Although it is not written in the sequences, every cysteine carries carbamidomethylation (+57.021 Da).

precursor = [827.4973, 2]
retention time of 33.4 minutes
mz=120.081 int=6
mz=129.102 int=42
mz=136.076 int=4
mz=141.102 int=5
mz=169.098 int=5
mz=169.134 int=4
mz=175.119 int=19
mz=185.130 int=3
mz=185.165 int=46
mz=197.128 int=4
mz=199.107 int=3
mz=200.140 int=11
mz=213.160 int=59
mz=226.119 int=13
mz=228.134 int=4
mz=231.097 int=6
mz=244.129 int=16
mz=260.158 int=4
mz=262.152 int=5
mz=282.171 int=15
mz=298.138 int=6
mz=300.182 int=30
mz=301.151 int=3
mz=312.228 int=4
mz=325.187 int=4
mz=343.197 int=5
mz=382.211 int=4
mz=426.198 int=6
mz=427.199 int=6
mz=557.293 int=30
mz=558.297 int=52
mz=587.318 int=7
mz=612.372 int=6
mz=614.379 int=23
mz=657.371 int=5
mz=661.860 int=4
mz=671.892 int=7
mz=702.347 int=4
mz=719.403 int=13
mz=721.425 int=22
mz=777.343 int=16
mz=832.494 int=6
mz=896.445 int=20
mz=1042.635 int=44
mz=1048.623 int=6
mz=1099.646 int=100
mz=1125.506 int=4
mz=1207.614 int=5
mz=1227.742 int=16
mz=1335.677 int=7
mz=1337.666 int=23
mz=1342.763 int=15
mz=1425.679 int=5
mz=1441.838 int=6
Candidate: VIVDKGPIITQTTLR (confidence 50%) / VIVDKGPLITQTTLR (confidence 50%)
I/L variants: identical fragment masses.
Neutral mass: 1652.980 Da
Marked peaks for the first candidate:
175.119,y1
185.165,a2
213.160,b2
244.129,internal DK
301.151,internal DKG
312.228,b3
343.197,internal VDK
612.372,b6
614.379,y11^2
671.892,y12^2
719.403,y6
721.425,y13^2
832.494,y7
1042.635,y9
1099.646,y10
1227.742,y11
1342.763,y12
1441.838,y13

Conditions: The sample was sourced from Myxococcus xanthus DK 1622. Recorded for this sample: strain: DK1622 derivative. Proteins were digested with trypsin. Instrument of acquisition: Q Exactive.